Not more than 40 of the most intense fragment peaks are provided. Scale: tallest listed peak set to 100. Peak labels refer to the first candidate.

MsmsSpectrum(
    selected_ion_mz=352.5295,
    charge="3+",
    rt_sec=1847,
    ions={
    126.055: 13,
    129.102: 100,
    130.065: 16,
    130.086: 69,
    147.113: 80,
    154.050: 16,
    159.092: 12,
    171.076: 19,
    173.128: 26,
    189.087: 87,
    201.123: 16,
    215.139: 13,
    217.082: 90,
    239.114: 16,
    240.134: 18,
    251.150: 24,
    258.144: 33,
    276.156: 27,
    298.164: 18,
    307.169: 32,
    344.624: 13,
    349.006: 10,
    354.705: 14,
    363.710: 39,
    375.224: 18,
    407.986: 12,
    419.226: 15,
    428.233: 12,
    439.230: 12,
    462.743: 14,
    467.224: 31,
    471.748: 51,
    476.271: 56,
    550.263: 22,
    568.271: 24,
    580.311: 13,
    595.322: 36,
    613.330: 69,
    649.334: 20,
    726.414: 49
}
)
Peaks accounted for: 147.113 [y1 +K] | 276.156 [y2 +E] | 375.224 [y3 +V] | 476.271 [y4 +T] | 613.330 [y5 +H] | 307.169 [y5^2] | 726.414 [y6 +L] | 363.710 [y6^2] | 428.233 [y7^2 +E] | 471.748 [y8^2 +S] | 201.123 [b2 +LS] | 580.311 [b5 +ELH] | 129.102 [y1-H2O] | 130.086 [y1-NH3] | 258.144 [y2-H2O] | 595.322 [y5-H2O] | 298.164 [y5-H2O^2] | 354.705 [y6-H2O^2] | 419.226 [y7-H2O^2] | 462.743 [y8-H2O^2] | 173.128 [a2] | 189.087 [int SE-CO] | 217.082 [int SE] | 239.114 [int HT] | 251.150 [int LH] | 467.224 [int SELH]
Proposed sequence: LSELHTVEK (confidence 99%)
Modifications: none | Elemental formula: C46H78N12O16 | Matched intensity: 82% | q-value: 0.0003 | Neutral mass: 1054.567 Da | Residues whose order the peaks leave open: none

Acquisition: Proteolysis was carried out with trypsin. Instrument used: Orbitrap Exploris 480. Fragmentation used: HCD.